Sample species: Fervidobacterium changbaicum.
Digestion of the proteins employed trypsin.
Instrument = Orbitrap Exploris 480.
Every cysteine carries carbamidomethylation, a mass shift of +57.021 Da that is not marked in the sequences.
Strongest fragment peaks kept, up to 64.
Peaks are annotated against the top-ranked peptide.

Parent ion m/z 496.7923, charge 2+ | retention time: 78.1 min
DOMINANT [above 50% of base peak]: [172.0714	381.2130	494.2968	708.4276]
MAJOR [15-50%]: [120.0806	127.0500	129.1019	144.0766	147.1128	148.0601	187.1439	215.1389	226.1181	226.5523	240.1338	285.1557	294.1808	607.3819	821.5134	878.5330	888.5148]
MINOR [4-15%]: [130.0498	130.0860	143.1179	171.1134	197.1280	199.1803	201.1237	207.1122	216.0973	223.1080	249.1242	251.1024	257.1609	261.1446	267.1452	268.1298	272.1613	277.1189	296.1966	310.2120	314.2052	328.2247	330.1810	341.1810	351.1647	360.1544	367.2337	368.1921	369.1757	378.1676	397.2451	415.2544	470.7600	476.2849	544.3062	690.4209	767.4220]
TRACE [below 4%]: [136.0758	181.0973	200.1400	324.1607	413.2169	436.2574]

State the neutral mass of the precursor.
991.570 Da; that is (m/z − 1.00728) times 2.

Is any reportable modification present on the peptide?
No, nothing to report.

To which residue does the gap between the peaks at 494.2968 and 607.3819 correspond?
The residue matching the gap of 113.0851 is leucine or isoleucine (L/I), residue mass 113.0841.

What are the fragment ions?
147.1128 is y(1)+ +K; 294.1808 is y(2)+ +F; 381.2130 is y(3)+ +S; 494.2968 is y(4)+ +L; 607.3819 is y(5)+ +L; 708.4276 is y(6)+ +T; 821.5134 is y(7)+ +L; 878.5330 is y(8)+ +G; 172.0714 is b(2)+ +NG; 285.1557 is b(3)+ +L; 129.1019 is y(1)-H2O+; 130.0860 is y(1)-NH3+; 476.2849 is y(4)-H2O+; 690.4209 is y(6)-H2O+; 267.1452 is b(3)-H2O+; 268.1298 is b(3)-NH3+; 368.1921 is b(4)-H2O+; 369.1757 is b(4)-NH3+; 144.0766 is a(2)+; 257.1609 is a(3)+; 143.1179 is int. GL-CO; 171.1134 is int. GL; 187.1439 is int. LT-CO; 197.1280 is int. LT-H2O; 201.1237 is int. LS; 215.1389 is int. LT; 272.1613 is int. GLT; 296.1966 is int. LLS-H2O; 310.2120 is int. LTL-H2O; 314.2052 is int. LLS; 328.2247 is int. LTL; 415.2544 is int. TLLS; 120.0806 is F immonium

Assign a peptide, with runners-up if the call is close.
NGLTLLSFK
Match confidence: 0.99
Alternative assignments: nothing close